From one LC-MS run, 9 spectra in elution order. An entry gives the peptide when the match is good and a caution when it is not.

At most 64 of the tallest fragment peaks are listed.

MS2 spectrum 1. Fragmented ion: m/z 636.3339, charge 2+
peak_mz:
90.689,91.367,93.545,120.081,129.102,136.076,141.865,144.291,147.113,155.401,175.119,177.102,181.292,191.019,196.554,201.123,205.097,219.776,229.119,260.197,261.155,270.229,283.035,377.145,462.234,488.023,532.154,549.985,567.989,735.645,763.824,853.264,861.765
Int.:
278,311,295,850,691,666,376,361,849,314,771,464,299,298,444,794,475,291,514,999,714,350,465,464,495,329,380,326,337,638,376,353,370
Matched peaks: none
Best match: no confident match

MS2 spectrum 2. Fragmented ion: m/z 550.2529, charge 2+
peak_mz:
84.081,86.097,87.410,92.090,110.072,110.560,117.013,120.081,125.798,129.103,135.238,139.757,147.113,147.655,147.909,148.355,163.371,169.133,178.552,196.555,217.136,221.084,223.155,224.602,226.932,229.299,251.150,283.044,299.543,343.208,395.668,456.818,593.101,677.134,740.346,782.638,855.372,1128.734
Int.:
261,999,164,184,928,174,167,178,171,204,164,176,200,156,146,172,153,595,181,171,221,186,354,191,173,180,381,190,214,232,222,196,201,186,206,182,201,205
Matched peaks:
m/z 147.113: y1 +K
m/z 740.346: y6
m/z 855.372: y7 +D
m/z 129.103: y1-18
m/z 217.136: a2
m/z 84.081: Imm-K-17
m/z 86.097: Imm-L/I
m/z 120.081: Imm-F
Best match: IMDSETFEK
Estimated confidence: 75%
Runners-up: something unlisted (confidence 25%)

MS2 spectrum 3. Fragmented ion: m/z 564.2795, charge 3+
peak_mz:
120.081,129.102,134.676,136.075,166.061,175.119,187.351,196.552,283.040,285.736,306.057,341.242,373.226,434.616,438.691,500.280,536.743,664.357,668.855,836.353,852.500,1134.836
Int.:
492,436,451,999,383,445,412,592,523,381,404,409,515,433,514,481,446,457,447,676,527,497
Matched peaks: none
Best match: no reliable match

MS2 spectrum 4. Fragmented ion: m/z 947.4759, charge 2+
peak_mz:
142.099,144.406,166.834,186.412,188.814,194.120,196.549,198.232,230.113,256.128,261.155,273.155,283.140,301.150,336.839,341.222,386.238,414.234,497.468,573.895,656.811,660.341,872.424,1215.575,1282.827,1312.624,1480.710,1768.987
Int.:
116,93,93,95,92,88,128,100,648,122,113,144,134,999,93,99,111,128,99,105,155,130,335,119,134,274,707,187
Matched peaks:
m/z 1480.710: y12
m/z 301.150: b4
m/z 414.234: b5 +L
m/z 283.140: b4-18
m/z 273.155: a4
m/z 386.238: a5
m/z 256.128: SPA internal
Best match: GGSVLISPAFYQPLC(+57.02)ER
Estimated confidence: 35%
Runners-up: something unlisted (confidence 65%)

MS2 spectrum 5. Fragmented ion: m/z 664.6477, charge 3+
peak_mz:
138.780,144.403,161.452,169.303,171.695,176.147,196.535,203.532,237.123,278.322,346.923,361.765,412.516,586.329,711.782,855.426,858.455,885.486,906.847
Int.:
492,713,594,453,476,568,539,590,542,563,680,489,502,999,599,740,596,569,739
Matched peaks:
m/z 855.426: y7
Best match: MQNQRSTGSFVGELM(+15.99)YK
Estimated confidence: 35%
Runners-up: something unlisted (confidence 65%)

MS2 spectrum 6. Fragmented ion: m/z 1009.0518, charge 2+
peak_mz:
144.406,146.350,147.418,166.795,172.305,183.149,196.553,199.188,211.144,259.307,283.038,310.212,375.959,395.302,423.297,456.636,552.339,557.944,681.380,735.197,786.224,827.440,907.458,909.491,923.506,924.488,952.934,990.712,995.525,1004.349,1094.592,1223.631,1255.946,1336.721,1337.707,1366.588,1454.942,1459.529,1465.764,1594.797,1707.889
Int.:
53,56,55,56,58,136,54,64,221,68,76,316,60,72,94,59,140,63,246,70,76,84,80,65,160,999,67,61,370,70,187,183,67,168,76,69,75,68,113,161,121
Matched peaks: none
Best match: unassigned

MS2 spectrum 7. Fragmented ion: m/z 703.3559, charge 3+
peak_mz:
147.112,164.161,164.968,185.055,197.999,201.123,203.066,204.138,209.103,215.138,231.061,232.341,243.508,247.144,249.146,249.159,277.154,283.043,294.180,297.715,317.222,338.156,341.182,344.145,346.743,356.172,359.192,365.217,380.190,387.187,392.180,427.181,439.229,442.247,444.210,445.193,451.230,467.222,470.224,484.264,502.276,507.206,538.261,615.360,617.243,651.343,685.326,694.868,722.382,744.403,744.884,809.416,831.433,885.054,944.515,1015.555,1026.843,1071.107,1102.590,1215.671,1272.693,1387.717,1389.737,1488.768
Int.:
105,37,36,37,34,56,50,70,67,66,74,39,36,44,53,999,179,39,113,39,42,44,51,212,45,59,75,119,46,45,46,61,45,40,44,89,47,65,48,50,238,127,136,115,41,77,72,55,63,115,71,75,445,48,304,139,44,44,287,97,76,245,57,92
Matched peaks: none
Best match: unknown

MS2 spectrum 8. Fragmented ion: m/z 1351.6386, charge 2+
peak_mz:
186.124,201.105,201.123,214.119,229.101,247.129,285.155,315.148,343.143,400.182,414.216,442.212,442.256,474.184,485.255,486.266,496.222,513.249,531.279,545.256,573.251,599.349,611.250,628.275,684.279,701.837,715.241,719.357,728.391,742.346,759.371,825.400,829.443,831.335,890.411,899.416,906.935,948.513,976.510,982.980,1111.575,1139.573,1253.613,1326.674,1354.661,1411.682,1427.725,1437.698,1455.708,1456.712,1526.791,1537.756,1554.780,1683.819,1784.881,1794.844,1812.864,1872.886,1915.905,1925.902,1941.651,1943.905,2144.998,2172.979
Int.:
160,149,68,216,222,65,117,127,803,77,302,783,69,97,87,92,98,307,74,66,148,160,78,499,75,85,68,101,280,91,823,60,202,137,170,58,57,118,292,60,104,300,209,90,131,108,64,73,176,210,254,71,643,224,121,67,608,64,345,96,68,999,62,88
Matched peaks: none
Best match: none found

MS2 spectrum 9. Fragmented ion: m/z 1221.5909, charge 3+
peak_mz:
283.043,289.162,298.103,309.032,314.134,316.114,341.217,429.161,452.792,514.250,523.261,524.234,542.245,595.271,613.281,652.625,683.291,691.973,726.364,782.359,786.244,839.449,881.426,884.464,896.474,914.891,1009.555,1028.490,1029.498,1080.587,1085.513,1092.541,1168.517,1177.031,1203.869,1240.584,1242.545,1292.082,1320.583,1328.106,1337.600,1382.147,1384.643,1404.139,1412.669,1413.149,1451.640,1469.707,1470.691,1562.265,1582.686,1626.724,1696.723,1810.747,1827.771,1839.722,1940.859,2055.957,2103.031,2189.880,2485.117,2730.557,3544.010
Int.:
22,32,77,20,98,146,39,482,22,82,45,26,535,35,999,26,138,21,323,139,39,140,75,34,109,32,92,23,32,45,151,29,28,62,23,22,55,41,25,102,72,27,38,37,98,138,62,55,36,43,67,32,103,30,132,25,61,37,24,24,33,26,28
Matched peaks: none
Best match: none found

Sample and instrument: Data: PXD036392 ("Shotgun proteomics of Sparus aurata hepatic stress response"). Species: Sparus aurata. Experimental condition: material: liver; trial: net handling; time: 45 days. Protease: trypsin. Data were collected on Q Exactive.